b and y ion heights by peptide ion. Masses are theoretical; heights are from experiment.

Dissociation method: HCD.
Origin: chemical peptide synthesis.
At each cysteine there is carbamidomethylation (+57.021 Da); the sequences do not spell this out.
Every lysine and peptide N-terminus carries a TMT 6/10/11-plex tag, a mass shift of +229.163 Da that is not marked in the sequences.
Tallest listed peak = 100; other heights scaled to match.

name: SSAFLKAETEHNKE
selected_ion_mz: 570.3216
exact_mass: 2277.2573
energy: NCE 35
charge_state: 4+
mz_values: [148.060, 317.202, 378.714, 443.235, 475.271, 493.759, 505.318, 546.845, 553.975, 582.363, 591.989, 602.005, 619.361, 622.340, 646.884, 654.695, 697.408, 735.424, 756.420, 761.930, 772.428, 830.459, 885.463, 986.510]
intensity_values: [4, 4, 53, 3, 9, 12, 41, 35, 27, 24, 41, 3, 83, 15, 48, 3, 28, 3, 21, 100, 4, 5, 3, 3]
annotation: ["y1", "b1", "y4++", "y5++", "b3", "y6++", "y2", "b6++", "b11+++", "b7++", "b12+++", "y11+++", "y3", "b4", "b8++", "y13+++", "b9++", "b5", "y4", "b10++", "y9++", "b11++", "y5", "y6"]

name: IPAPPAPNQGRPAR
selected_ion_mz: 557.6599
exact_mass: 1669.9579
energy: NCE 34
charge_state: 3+
mz_values: [175.119, 343.209, 343.254, 448.246, 511.344, 532.291, 580.818, 616.336, 664.863, 748.930, 776.487, 895.486, 1063.576]
intensity_values: [8, 5, 49, 10, 24, 4, 43, 5, 100, 3, 5, 3, 1]
annotation: ["y1", "y3", "b1", "y8++", "b3", "y10++", "y11++", "y12++", "y13++", "b13++", "b6", "y8", "y10"]

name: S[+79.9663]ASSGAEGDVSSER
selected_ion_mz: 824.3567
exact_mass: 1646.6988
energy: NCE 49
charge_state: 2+
mz_values: [175.119, 304.162, 391.194, 397.169, 478.226, 577.294, 692.321, 699.291, 749.342, 770.328, 878.385, 1006.444, 1180.508]
intensity_values: [100, 13, 11, 10, 13, 64, 3, 2, 11, 4, 3, 2, 2]
annotation: ["y1", "y2", "y3", "b1", "y4", "y5", "y6", "b5", "y7", "b6", "y8", "y10", "y12"]